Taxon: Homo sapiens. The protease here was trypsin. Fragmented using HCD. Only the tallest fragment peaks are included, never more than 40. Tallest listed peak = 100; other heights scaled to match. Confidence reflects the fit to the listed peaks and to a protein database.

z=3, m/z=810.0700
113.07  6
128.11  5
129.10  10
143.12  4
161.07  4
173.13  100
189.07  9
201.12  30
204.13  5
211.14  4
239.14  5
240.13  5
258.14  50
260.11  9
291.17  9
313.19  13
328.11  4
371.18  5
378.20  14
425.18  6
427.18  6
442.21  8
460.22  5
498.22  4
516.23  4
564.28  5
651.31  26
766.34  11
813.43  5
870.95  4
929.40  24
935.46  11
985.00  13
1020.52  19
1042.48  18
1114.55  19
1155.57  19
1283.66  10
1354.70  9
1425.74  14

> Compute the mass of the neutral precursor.
Subtract 1.00728 from the m/z and multiply the result by 3: 2427.188 Da.

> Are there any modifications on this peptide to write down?
No.

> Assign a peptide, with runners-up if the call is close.
SLGMAVEDTVAAKLIYDSWSSGK
Chance of being right: 99%

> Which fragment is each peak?
a2 at 173.13, b3 at 258.14, b2 at 201.12, y6 at 651.31, y8 at 929.40, y21^2 at 1114.55, y10 at 1155.57, y19^2 at 1020.52, y9 at 1042.48, y13 at 1425.74, y4 at 378.20, y18^2 at 985.00, y7 at 766.34, y17^2 at 935.46, y1-H2O at 129.10, y11 at 1283.66, y12 at 1354.70, y3 at 291.17, int. GM at 189.07, int. GMA at 260.11, b5-H2O at 442.21, y15^2 at 813.43, b4-H2O at 371.18, y5 at 564.28, b3-H2O at 240.13, y2 at 204.13, b5 at 460.22, y16^2 at 870.95, int. GM-CO at 161.07